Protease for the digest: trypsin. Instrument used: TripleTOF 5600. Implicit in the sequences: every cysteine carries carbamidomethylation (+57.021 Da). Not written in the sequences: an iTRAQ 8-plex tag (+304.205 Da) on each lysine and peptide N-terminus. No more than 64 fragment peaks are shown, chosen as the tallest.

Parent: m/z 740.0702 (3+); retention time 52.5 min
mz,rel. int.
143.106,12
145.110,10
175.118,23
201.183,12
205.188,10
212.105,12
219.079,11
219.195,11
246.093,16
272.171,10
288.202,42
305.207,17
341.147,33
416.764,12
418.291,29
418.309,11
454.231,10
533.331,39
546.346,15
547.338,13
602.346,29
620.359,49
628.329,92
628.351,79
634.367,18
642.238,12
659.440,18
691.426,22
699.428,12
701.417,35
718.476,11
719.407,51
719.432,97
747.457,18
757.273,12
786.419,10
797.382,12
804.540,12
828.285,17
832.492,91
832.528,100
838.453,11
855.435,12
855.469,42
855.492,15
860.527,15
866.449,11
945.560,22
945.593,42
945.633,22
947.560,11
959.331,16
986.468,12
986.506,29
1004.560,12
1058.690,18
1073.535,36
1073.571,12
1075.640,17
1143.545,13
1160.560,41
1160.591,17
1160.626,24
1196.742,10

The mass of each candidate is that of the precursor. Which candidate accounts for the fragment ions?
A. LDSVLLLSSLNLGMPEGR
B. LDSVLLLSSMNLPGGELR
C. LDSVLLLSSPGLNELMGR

Option B, LDSVLLLSSMNLPGGELR.

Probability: 0.99
Peak assignments:
175.118 → y1
212.105 → internal PGG
219.079 → internal SM
246.093 → internal MN
288.202 → y2
341.147 → internal PGGE
418.291 → b1
454.231 → internal PGGEL
533.331 → b2
602.346 → b3-18
620.359 → b3
628.329 → y12-18^2
628.351 → y6
691.426 → a4
701.417 → b4-18
719.432 → b4
832.492 → b5
838.453 → y8-17
855.469 → y8
945.593 → b6
986.506 → y9
1058.690 → b7
1073.535 → y10
1143.545 → y11-17
1160.560 → y11